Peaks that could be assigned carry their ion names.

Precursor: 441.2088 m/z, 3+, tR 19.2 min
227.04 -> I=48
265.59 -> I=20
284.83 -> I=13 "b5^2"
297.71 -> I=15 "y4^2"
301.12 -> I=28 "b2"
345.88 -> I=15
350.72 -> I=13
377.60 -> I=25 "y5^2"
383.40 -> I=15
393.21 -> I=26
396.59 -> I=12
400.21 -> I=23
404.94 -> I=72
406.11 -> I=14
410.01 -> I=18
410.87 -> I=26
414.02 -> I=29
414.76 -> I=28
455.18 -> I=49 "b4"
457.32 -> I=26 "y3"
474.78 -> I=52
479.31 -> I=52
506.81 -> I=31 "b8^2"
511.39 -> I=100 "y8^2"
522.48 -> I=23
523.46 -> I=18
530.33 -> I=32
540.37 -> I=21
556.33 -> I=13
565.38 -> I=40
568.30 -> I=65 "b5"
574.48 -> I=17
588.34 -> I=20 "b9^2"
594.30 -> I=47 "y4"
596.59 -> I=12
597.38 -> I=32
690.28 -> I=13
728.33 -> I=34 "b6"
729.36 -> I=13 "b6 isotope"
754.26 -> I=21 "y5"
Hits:
1) (+57.02)-SRPGLC(+57.02)HM(+15.99)YK [medium]

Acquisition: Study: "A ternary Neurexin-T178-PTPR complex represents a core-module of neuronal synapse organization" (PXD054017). The study covers Mus musculus and Rattus norvegicus. Sample details: material: brain membrane fraction; treatment: affinity purification with anti-GBRG2; method: Orbitrap Elite, CID top10. Protease used: trypsin. Fragmentation = CID. Fragment tolerance: 0.5 m/z.